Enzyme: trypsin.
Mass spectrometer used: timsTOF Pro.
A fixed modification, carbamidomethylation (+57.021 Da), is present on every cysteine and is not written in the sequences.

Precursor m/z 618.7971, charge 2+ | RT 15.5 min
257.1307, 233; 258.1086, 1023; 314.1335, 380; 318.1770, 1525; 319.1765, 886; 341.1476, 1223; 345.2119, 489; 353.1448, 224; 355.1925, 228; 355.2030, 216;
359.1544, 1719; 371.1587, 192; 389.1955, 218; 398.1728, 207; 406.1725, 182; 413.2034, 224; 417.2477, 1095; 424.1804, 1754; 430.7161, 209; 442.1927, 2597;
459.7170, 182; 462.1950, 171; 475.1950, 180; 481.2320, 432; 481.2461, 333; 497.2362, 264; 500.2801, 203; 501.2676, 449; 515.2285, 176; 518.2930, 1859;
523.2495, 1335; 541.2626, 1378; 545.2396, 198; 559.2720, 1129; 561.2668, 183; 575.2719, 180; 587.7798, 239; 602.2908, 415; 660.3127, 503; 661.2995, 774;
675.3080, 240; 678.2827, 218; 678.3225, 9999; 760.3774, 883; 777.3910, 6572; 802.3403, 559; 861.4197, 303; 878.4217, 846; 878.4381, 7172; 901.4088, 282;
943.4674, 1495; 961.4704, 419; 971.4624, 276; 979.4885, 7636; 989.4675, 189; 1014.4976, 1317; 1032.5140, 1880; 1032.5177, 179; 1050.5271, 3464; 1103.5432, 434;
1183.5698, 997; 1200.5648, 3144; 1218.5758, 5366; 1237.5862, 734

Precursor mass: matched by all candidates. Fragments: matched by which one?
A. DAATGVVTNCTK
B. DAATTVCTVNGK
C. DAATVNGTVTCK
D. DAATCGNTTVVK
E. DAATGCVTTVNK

B = DAATTVCTVNGK.

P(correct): 0.99
Matched peaks: 318.18 -> y3+ +NGK, 417.25 -> y4+ +V, 518.29 -> y5+ +T, 678.32 -> y6+ +C, 777.39 -> y7+ +V, 389.20 -> y7++, 878.44 -> y8+ +T, 979.49 -> y9+ +T, 1050.53 -> y10+ +A, 258.11 -> b3+ +DAA, 359.15 -> b4+ +T, 559.27 -> b6+ +TV, 500.28 -> y5-H2O+, 501.27 -> y5-NH3+, 660.31 -> y6-H2O+, 661.30 -> y6-NH3+, 861.42 -> y8-NH3+, 430.72 -> y8-H2O++, 961.47 -> y9-H2O+, 481.25 -> y9-H2O++, 1032.51 -> y10-H2O+, 1103.54 -> y11-H2O+, 341.15 -> b4-H2O+, 442.19 -> b5-H2O+, 541.26 -> b6-H2O+, 802.34 -> b8-H2O+, 901.41 -> b9-H2O+, 475.20 -> int CTVN